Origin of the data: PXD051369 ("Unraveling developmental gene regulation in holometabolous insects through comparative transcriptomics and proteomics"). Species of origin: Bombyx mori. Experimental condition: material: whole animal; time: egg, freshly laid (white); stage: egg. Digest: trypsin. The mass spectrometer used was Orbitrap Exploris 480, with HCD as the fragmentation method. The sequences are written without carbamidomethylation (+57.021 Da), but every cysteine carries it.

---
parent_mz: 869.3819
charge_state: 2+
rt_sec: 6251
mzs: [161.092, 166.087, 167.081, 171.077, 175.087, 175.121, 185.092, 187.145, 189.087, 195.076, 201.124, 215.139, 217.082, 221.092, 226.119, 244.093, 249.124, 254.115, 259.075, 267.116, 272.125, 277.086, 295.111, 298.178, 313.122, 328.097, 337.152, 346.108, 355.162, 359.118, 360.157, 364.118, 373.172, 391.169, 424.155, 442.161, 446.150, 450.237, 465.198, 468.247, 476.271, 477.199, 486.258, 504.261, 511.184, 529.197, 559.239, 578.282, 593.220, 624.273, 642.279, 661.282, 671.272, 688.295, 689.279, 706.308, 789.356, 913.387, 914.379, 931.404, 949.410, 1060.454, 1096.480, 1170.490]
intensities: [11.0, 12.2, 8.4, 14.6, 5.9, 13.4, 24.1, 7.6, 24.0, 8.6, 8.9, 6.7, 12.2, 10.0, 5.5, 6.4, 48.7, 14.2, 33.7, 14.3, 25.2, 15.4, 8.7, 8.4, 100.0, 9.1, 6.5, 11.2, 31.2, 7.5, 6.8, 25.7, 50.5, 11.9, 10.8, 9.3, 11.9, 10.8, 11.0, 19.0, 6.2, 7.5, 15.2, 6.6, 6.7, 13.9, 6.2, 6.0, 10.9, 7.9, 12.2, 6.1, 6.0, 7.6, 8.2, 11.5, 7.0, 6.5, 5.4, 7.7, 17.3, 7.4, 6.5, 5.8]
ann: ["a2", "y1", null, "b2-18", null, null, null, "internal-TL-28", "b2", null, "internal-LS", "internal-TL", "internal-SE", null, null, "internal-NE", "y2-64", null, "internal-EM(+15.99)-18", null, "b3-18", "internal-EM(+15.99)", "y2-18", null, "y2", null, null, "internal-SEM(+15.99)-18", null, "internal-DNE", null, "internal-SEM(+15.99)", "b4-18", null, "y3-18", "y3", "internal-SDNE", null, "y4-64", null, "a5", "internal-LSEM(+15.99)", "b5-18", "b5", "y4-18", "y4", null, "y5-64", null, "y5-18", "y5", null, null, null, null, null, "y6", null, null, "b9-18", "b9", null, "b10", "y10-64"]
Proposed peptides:
1. STTTLSDNEFLSEM(+15.99)F, probability 99%
Modified residues: oxidation on M14 | Calculated monoisotopic mass: 1736.7451 Da | Explained intensity: 68% | Cleavages seen: 8 of 14 | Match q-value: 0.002 | Species: Bombyx mori | Observed mass: 1736.749 Da | Specificity: one end was not made by the enzyme | Residues the ladder does not order: S1-T2, T3-L5, S6-E9